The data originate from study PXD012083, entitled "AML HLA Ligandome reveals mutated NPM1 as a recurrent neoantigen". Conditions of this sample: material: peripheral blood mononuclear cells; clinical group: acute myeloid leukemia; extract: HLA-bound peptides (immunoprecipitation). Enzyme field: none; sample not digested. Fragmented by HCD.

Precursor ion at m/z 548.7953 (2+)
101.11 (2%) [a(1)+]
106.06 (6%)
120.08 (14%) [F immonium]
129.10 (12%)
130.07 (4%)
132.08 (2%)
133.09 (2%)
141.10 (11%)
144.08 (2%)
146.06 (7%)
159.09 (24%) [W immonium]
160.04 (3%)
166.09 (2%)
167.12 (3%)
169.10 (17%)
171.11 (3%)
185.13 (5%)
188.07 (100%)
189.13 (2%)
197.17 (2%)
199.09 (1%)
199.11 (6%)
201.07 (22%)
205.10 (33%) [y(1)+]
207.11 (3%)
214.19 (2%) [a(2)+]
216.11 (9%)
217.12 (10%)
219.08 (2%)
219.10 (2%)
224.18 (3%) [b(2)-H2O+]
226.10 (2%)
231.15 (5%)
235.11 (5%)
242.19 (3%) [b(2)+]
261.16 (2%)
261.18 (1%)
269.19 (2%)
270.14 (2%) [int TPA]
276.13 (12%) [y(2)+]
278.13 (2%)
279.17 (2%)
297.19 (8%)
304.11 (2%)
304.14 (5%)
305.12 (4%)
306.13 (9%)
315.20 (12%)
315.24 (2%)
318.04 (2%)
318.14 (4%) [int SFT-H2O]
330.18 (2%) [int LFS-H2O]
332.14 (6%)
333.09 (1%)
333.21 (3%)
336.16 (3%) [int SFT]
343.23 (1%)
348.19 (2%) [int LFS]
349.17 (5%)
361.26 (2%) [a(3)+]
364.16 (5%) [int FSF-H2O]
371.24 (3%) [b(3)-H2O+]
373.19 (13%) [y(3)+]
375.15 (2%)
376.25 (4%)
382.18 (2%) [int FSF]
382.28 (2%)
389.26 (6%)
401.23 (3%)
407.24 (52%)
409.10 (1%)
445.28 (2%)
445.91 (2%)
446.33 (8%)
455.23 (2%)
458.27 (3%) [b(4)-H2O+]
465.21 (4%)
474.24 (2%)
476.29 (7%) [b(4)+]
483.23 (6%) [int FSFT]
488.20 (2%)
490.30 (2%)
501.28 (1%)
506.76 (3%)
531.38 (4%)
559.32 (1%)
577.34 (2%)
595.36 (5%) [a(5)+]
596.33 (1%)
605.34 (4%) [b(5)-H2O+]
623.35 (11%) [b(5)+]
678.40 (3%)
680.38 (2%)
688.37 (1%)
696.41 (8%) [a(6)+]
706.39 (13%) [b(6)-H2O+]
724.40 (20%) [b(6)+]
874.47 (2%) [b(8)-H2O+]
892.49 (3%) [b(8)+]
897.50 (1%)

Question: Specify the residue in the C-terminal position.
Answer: The residue is tryptophan (W).

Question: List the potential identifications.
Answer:
1. KLFSFTPAW: near certain, 99%

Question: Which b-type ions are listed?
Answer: b2, b4, b5, b6 and b8.

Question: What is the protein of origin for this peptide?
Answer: Apoptosis-associated speck-like protein containing a CARD (PYCARD, Q9ULZ3), residues 161 to 169.